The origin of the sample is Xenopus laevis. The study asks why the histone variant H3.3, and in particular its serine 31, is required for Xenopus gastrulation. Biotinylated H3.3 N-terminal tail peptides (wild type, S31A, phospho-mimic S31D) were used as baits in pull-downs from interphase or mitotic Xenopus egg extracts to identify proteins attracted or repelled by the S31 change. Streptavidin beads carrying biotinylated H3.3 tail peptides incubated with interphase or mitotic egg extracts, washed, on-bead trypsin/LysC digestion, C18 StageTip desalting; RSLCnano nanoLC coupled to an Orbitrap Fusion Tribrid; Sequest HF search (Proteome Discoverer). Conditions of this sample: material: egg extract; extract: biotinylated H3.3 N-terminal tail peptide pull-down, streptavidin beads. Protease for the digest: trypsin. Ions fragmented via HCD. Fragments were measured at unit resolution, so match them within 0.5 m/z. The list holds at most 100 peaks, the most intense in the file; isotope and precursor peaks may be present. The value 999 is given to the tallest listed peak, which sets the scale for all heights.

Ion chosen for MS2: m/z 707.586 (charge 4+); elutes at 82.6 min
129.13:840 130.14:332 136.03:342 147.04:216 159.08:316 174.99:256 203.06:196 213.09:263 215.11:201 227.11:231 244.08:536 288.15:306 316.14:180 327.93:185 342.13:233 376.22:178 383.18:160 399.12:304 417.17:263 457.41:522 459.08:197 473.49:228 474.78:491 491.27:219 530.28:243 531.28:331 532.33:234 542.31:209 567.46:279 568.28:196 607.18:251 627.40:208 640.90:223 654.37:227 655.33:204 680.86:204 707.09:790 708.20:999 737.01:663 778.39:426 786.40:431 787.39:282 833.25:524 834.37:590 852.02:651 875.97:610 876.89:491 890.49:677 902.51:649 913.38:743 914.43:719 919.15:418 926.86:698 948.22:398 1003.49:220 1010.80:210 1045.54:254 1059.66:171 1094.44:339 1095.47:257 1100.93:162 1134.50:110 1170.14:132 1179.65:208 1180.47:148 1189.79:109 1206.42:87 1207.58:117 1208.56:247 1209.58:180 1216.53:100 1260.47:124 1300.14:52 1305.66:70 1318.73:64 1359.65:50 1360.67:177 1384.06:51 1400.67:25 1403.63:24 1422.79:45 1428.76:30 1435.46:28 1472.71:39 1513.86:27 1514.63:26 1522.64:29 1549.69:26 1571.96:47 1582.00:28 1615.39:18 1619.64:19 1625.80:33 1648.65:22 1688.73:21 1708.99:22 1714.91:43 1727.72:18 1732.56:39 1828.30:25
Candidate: EPGVAGGDVCSSDSFNEDIAVFSKQIR, 0.99
PTMs: none | Molecular formula: C120H187N33O44S | Intensity explained: 13% | Bonds covered: 12 of 26 | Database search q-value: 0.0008 | Precursor neutral mass: 2826.315 Da | Residues whose order the peaks leave open: E1-P2, G3-V4, A5-D8, V9-S12, D13-N16, E17-D18, A20-V21, S23-K24
Interpreted peaks:
174.99 y1
227.11 b2
288.15 y2
316.14 y5++
342.13 b8++
383.18 b4
474.78 y8++
530.28 b12++
531.28 y9++
778.39 y6
1059.66 b12
1206.42 b24++
1305.66 y11
1522.64 b16